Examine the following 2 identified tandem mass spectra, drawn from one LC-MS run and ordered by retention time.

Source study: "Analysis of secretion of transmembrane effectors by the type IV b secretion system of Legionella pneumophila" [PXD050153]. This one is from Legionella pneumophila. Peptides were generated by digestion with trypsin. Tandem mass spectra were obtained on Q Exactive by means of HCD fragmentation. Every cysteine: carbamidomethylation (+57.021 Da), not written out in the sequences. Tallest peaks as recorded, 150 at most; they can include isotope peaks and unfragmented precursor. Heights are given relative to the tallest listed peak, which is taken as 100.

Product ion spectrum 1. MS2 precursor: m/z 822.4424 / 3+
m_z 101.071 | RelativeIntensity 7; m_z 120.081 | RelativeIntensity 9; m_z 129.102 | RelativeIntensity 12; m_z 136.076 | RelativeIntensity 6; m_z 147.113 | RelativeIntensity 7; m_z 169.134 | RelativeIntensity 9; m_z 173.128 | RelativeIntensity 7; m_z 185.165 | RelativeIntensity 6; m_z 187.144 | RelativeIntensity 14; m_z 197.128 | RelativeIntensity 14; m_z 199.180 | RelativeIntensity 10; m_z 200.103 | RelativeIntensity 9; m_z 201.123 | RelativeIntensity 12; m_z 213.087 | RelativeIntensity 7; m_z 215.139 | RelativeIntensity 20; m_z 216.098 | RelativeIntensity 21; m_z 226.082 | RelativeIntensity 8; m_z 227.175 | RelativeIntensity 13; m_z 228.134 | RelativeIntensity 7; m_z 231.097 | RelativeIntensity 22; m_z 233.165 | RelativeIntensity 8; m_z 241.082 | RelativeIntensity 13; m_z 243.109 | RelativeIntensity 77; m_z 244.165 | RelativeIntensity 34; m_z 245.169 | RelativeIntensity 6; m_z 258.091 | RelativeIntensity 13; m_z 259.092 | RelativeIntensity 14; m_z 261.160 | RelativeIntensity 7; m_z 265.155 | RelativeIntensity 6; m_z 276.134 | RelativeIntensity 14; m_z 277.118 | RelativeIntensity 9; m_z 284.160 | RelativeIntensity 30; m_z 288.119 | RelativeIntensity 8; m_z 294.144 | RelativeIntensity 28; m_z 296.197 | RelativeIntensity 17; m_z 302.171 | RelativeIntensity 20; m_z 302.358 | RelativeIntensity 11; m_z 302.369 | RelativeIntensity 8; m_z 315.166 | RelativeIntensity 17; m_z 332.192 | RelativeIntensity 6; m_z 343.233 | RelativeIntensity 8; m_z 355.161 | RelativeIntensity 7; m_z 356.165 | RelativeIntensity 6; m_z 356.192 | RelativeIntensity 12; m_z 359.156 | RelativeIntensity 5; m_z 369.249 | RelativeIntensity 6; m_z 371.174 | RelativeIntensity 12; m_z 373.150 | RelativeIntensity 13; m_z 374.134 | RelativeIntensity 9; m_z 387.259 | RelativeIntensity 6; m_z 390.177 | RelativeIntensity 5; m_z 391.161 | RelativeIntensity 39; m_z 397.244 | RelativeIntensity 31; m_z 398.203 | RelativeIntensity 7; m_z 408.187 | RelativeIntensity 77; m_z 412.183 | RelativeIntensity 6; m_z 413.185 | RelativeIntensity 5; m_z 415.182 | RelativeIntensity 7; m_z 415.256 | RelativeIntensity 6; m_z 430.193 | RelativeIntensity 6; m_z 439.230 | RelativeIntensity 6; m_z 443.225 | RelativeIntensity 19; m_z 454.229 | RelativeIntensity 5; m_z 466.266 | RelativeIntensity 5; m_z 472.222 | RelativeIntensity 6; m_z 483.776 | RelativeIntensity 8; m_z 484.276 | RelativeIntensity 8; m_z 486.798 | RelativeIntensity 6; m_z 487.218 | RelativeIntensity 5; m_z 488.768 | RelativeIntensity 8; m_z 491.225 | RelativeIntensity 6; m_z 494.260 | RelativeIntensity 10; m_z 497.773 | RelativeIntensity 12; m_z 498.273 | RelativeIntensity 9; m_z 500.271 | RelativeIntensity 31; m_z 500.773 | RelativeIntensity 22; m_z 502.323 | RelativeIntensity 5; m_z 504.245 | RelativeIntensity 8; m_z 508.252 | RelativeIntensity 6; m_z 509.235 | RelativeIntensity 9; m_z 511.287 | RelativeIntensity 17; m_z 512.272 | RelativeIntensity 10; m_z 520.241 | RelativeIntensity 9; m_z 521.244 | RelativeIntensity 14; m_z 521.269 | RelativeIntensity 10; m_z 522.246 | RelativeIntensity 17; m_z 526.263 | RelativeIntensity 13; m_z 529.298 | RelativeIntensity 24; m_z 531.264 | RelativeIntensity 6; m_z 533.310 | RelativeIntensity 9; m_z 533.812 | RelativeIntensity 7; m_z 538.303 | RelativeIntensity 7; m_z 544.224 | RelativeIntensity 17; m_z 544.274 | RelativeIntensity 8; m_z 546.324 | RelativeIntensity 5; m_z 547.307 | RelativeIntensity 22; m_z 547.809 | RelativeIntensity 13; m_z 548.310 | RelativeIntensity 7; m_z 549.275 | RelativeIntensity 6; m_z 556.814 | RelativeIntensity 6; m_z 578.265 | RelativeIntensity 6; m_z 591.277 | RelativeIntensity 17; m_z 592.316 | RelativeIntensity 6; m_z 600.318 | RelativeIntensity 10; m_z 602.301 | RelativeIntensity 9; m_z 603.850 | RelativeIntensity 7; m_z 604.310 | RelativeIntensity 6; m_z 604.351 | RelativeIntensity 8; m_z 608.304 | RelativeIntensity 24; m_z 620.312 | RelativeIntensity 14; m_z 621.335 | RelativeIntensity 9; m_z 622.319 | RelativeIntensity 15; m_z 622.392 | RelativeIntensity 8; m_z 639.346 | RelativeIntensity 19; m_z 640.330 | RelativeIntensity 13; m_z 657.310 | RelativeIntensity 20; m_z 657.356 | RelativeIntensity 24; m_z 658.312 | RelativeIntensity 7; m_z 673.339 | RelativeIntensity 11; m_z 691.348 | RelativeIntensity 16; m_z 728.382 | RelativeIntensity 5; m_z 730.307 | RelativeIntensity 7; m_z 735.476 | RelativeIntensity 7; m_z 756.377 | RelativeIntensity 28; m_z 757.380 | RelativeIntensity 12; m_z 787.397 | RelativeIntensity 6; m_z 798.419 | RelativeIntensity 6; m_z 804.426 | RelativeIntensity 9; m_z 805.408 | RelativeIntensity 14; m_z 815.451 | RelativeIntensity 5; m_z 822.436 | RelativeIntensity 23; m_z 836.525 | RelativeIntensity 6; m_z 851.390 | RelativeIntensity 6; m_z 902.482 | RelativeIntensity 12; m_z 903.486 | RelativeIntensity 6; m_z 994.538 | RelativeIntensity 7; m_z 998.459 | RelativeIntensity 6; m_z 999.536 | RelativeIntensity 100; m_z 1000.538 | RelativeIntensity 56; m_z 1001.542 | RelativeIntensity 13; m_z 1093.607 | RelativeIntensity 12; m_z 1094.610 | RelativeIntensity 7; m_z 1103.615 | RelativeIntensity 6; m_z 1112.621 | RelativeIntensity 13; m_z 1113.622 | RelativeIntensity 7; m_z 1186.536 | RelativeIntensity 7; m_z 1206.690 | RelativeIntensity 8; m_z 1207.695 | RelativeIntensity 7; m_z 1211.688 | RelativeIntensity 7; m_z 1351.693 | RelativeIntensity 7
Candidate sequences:
1. EEPCLTKPTPVVLPSTEEIVPK isolated at M+2 (prob. 90%)
Theoretical neutral mass: 2462.2978 Da | From protein: Uncharacterized protein (JBJ86_13620, A0AAN5PJ70) | Location: 344-365 | Order not shown by the fragments: P3-T6, K7-V11, T16-I19
Peaks accounted for: y1-H2O at 129.102; y1 at 147.113; a2 at 231.097; b2-H2O at 241.082; y2 at 244.165; y2 M+1 at 245.169; b2 at 259.092; y3 at 343.233; y9++ at 500.271; y9++ M+1 at 500.773; b9-NH3++ at 520.241; y10++ at 556.814; b6 at 730.307; y7-NH3 at 798.419; y7 at 815.451; y8 at 902.482; y8 M+1 at 903.486; y9 at 999.536; y9 M+1 at 1000.538; y9 M+2 at 1001.542; y10 at 1112.621; y10 M+1 at 1113.622; y11 at 1211.688; b12 at 1351.693

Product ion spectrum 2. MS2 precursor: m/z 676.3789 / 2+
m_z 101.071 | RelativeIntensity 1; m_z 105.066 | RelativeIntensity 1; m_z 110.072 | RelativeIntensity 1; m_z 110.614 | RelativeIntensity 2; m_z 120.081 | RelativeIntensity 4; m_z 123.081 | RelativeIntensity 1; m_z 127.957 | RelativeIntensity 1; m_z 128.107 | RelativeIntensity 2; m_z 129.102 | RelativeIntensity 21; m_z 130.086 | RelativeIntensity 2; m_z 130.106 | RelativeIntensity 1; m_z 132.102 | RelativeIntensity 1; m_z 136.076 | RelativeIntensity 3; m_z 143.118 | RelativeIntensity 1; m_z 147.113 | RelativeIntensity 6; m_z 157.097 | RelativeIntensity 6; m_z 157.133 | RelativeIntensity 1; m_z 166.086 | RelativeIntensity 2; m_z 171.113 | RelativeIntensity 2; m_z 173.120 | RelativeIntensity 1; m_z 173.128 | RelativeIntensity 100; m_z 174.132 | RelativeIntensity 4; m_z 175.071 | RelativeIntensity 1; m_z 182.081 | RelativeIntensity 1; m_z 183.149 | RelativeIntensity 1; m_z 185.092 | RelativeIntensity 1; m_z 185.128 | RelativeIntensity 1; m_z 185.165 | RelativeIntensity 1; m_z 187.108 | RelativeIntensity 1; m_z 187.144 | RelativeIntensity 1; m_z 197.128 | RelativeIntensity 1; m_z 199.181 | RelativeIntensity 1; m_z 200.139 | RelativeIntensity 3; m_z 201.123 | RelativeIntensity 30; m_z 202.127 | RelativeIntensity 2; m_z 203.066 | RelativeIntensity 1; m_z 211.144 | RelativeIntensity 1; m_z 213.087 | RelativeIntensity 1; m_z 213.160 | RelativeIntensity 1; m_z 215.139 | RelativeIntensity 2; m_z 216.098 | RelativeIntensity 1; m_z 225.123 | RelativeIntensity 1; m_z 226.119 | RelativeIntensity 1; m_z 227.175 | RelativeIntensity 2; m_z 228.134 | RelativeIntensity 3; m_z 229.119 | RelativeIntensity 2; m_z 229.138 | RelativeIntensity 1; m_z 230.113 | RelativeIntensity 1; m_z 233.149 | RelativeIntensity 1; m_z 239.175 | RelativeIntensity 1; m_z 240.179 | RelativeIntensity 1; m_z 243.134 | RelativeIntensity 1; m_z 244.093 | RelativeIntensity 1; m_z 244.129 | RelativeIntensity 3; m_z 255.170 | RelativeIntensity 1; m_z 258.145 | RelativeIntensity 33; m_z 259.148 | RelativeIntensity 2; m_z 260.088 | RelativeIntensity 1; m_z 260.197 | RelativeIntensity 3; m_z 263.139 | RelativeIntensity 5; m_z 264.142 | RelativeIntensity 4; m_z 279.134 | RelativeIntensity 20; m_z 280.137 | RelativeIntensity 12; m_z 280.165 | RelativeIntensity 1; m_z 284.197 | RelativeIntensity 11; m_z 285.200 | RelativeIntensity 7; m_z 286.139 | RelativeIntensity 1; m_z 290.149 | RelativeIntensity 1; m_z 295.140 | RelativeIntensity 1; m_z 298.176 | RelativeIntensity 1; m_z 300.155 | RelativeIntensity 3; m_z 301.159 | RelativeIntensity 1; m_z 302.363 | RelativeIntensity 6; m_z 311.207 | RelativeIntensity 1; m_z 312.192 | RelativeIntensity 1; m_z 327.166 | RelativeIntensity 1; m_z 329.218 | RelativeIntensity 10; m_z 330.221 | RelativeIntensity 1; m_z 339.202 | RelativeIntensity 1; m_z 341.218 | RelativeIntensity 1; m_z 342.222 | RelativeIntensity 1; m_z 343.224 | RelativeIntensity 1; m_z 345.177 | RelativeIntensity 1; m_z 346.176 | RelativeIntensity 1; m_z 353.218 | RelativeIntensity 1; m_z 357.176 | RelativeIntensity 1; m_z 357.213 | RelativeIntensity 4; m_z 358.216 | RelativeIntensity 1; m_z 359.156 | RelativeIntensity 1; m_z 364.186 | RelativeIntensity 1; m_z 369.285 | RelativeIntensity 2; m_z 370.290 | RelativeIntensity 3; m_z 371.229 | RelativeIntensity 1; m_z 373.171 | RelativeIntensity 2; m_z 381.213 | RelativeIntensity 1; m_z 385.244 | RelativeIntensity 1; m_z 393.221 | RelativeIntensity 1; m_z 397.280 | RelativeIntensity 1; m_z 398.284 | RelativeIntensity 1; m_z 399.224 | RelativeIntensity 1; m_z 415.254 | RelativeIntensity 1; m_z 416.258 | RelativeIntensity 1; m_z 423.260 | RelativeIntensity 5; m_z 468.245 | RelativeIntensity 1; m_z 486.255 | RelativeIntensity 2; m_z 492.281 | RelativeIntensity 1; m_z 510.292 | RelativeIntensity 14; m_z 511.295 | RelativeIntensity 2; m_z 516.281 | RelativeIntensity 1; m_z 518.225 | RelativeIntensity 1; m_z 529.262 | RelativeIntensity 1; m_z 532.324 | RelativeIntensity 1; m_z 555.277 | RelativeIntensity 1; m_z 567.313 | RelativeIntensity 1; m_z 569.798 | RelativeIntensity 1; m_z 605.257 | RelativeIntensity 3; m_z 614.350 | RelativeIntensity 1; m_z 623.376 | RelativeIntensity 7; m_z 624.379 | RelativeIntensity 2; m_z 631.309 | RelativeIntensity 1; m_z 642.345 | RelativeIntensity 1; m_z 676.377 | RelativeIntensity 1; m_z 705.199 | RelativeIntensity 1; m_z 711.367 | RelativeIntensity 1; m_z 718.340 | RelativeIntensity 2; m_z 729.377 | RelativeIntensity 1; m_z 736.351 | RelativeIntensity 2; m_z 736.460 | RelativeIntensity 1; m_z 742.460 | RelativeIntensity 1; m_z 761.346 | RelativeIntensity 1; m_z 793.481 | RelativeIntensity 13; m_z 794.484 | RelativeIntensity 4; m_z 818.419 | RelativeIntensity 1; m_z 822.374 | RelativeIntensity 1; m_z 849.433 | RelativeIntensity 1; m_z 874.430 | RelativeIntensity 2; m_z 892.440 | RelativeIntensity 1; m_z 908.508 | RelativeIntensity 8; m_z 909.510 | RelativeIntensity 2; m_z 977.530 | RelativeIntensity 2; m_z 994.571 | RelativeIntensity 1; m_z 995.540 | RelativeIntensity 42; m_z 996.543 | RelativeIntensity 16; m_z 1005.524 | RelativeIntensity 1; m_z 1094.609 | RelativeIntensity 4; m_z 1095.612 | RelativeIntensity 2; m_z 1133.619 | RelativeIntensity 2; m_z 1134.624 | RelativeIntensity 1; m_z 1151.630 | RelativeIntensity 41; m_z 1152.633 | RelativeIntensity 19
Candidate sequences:
1. SIGVSDGLLSYIK (prob. 99%)
Theoretical neutral mass: 1350.7395 Da | From protein: Adenosine monophosphate-protein hydrolase SidD (sidD, Q5ZSQ2) | Location: 350-362 | Order not shown by the fragments: S1-I2
Peaks accounted for: y1-H2O at 129.102; y1-NH3 at 130.086; y1-H2O M+1 at 130.106; imm Y at 136.076; IG-CO internal at 143.118; y1 at 147.113; GV internal at 157.097; IG internal at 171.113; a2 at 173.128; a2 M+1 at 174.132; SD-CO internal at 175.071; VS internal at 187.108; LL-CO internal at 199.181; b2 at 201.123; b2 M+1 at 202.127; SD internal at 203.066; GVS-H2O internal at 226.119; LL internal at 227.175; GVS internal at 244.129; b3 at 258.145; b3 M+1 at 259.148; SDG internal at 260.088; y2 at 260.197; GLL internal at 284.197; DGL internal at 286.139; a4 at 329.218; a4 M+1 at 330.221; b4-H2O at 339.202; LSY-H2O internal at 346.176; b4 at 357.213; b4 M+1 at 358.216; GVSD internal at 359.156; LSY internal at 364.186; GLLS internal at 371.229; SDGL internal at 373.171; DGLL internal at 399.224; y3 at 423.260; y4-H2O at 492.281; y4 at 510.292; y4 M+1 at 511.295; y11-H2O++ at 567.313; y5 at 623.376; y5 M+1 at 624.379; prec++ at 676.377; b8-H2O at 711.367; b8 at 729.377; y6 at 736.460; y7 at 793.481; y7 M+1 at 794.484; y8 at 908.508; y8 M+1 at 909.510; y9-H2O at 977.530; y9 at 995.540; y9 M+1 at 996.543; y10 at 1094.609; y10 M+1 at 1095.612; y11-H2O at 1133.619; y11-H2O M+1 at 1134.624; y11 at 1151.630; y11 M+1 at 1152.633